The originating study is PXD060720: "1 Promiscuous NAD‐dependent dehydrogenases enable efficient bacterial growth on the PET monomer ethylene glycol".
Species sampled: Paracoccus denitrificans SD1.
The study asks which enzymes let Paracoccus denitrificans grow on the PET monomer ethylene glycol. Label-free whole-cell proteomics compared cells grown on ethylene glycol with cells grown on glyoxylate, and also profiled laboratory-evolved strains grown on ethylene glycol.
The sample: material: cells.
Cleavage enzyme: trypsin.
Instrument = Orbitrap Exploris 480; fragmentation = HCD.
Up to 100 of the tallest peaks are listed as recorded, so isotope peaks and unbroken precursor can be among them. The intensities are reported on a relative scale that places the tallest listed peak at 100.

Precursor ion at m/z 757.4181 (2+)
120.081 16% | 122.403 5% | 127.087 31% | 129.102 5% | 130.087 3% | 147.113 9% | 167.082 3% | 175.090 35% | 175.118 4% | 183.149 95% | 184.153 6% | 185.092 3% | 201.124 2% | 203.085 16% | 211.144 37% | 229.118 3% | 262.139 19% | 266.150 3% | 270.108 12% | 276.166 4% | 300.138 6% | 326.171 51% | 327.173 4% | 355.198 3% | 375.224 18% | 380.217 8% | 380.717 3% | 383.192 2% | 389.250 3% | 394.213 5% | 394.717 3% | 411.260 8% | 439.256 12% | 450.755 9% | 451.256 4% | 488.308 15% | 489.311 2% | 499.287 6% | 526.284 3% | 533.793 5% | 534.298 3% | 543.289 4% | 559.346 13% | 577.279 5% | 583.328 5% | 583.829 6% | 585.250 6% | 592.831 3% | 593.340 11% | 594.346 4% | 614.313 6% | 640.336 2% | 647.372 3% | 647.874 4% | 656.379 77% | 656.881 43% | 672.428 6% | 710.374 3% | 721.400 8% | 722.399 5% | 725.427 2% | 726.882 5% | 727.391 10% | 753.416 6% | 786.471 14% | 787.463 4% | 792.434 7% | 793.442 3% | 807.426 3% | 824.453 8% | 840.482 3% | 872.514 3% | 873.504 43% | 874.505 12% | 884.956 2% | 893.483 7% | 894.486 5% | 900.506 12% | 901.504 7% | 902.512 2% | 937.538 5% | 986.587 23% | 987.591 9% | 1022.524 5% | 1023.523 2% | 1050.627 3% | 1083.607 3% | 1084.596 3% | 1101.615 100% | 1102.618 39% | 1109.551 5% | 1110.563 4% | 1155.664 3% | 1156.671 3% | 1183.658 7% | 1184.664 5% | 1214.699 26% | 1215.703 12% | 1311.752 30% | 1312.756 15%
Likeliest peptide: AMPIDLSNLALLDK 99%
Intensity explained: 70%
Bond coverage: 12 of 13
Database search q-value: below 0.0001
From protein: Large ribosomal subunit protein uL24 (rplX, A1B038)
Protein's organism: Paracoccus denitrificans
Order not fixed by the main ion series: A1-M2
What each peak is:
1101.615  y10
183.149  int(PI-CO)
656.379  y12^2
326.171  int(PID)
656.881  y12^2 M+1
873.504  y8
1102.618  y10 M+1
211.144  int(PI)
175.090  a2
1311.752  y12
1214.699  y11
986.587  y9
262.139  y2
375.224  y3
203.085  b2
488.308  y4
1312.756  y12 M+1
786.471  y7
559.346  y5
874.505  y8 M+1
439.256  int(PIDL)
1215.703  y11 M+1
147.113  y1
987.591  y9 M+1
672.428  y6
184.153  int(PI-CO) M+1
300.138  b3
129.102  y1-H2O
327.173  int(PID) M+1
647.874  y12-H2O^2 M+1
1084.596  y10-NH3
526.284  int(PIDLS)
647.372  y12-H2O^2
130.087  y1-NH3
1083.607  y10-H2O
229.118  int(ID)
489.311  y4 M+1
201.124  int(LS)
Another precursor seems to contribute: EGRPHPIIPSVPGDISDFSETAQGFLTR (4+), giving y1 175.118, y2 276.166, y3 389.250, y5 593.340, y6 721.400, y7 792.434, y8 893.483, b8 900.506, y9 1022.524, y10 1109.551, b11 1183.658